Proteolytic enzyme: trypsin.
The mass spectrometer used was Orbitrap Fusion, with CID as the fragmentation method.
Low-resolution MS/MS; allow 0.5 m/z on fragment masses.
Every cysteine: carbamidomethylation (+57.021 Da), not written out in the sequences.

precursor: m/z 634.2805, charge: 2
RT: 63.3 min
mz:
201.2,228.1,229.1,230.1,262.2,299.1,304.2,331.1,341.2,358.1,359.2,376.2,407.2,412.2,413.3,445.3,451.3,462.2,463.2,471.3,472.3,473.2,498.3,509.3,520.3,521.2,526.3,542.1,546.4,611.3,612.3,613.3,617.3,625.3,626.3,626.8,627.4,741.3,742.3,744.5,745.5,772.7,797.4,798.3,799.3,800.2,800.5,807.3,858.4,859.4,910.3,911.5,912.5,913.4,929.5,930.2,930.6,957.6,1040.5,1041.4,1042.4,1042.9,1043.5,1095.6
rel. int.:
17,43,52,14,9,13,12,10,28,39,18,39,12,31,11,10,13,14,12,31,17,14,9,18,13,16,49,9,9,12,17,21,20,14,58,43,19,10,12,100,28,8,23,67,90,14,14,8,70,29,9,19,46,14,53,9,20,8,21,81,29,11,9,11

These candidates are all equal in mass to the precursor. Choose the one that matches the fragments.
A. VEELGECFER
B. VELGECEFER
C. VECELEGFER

The answer is A. Counting the matched b and y ions gives 9 for A, 4 for B and 4 for C.

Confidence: 99%
Matched peaks:
201.2  a2
229.1  b2
304.2  y2
358.1  b3
451.3  y3
471.3  b4
520.3  y8(2+)
611.3  y4
625.3  precursor-H2O(2+)
797.4  y6
799.3  b7-H2O
800.2  b7-H2O+i
910.3  y7